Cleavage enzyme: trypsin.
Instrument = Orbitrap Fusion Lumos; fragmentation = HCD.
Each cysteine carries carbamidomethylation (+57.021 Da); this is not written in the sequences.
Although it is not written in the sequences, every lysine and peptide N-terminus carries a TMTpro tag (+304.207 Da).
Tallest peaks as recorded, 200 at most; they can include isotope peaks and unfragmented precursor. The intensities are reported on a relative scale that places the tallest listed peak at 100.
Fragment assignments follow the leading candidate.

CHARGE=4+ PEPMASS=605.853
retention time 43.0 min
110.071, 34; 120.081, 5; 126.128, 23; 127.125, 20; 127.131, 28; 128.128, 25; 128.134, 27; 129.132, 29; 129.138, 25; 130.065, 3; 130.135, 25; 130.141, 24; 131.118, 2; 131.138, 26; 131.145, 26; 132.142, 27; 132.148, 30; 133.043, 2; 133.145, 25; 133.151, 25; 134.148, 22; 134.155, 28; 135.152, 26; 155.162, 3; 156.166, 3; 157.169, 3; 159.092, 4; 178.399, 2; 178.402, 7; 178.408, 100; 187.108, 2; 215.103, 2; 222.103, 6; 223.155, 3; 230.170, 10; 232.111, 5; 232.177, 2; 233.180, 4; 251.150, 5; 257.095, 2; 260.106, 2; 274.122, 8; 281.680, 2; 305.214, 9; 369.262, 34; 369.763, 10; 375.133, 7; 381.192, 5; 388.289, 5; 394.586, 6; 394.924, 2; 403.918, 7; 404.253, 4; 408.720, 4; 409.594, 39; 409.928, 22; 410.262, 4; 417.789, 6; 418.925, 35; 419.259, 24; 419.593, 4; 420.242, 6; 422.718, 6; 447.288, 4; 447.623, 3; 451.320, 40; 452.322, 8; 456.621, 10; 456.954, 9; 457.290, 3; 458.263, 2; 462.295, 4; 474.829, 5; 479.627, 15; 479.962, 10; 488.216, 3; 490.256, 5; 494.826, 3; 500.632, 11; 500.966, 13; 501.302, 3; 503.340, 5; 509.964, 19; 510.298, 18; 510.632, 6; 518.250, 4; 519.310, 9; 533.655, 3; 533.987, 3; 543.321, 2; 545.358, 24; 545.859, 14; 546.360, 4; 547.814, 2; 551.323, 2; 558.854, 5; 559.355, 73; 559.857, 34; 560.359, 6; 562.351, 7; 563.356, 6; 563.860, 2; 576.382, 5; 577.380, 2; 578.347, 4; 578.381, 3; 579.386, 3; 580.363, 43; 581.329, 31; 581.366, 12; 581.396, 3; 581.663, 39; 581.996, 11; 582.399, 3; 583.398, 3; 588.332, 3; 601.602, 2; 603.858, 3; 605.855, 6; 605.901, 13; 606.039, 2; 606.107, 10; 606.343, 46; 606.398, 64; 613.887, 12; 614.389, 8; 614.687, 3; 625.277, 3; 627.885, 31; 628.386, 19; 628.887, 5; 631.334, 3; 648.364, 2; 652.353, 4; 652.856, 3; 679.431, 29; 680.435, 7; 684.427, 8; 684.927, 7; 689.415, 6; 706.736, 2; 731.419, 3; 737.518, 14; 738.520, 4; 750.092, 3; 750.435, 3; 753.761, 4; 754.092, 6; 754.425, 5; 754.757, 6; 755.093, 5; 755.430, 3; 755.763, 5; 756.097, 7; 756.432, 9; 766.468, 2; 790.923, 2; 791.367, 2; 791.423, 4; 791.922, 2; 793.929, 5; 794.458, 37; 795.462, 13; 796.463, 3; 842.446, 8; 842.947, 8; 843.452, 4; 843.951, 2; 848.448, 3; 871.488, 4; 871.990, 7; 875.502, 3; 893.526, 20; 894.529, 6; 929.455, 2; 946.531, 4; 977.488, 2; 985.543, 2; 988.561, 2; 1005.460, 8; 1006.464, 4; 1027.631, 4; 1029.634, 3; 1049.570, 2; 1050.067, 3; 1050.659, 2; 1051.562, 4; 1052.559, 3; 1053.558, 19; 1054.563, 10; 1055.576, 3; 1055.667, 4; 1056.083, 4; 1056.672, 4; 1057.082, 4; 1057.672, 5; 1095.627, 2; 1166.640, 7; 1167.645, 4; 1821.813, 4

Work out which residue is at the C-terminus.
Lysine, written K.

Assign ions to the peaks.
y1 +K 451.320; y2 +E 580.363; y3 +V 679.431; y4 +D 794.458; y5 +V 893.526; y6 +C 1053.558; y7 +L 1166.640; y8^2+ +H 652.353; y11^2+ +PPW 842.446; b1 +K 737.518; b1^2+ 369.262; b2^2+ +P 417.789; b4^2+ +PW 559.355; b5^2+ +H 627.885; b5^3+ 418.925; b6^2+ +L 684.427; b6^3+ 456.621; b7^3+ +C 509.964; b9^2+ +VD 871.488; b9^3+ 581.329; b11^2+ +VE 985.543; y2-H2O 562.351; y2-H2O^2+ 281.680; precursor-NH3^4+ 601.602; precursor^4+ 605.855; VD-CO internal 187.108; VD internal 215.103; HL-CO internal 223.155; CV-CO internal 232.111; HL internal 251.150; CV internal 260.106; LC internal 274.122; CVD internal 375.133; PPW internal 381.192; LCVD internal 488.216; PPWH internal 518.250; PPWHL internal 631.334; PPWHLC internal 791.367; H immonium 110.071; C(cam) immonium 133.043; W immonium 159.092; cleaved tag 305.214; tag reporter 126.128; tag reporter 127.125; tag reporter 127.131; tag reporter 128.128; tag reporter 128.134; tag reporter 129.132; tag reporter 129.138; tag reporter 130.135; tag reporter 130.141; tag reporter 131.138; tag reporter 131.145; tag reporter 132.142; tag reporter 132.148; tag reporter 133.145; tag reporter 133.151; tag reporter 134.148; tag reporter 134.155; tag reporter 135.152; b1^2+ isotope 369.763; b5^3+ isotope 419.259; b5^3+ 2nd isotope 419.593; y1 isotope 452.322; b6^3+ isotope 456.954; b6^3+ 2nd isotope 457.290; b7^3+ isotope 510.298; b7^3+ 2nd isotope 510.632; b4^2+ isotope 559.857; b4^2+ 2nd isotope 560.359; y2 isotope 581.366; b9^3+ isotope 581.663; b9^3+ 2nd isotope 581.996; precursor^4+ isotope 606.107; b5^2+ isotope 628.386; b5^2+ 2nd isotope 628.887; y8^2+ isotope 652.856; y3 isotope 680.435; b6^2+ isotope 684.927; b1 isotope 738.520; y4 isotope 795.462; y4 2nd isotope 796.463; y11^2+ isotope 842.947; y11^2+ 2nd isotope 843.452; y11^2+ 3rd isotope 843.951; b9^2+ isotope 871.990; y5 isotope 894.529; y6 isotope 1054.563; y7 isotope 1167.645

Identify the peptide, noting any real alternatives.
KPPWHLCVDVEK (prob. 99%)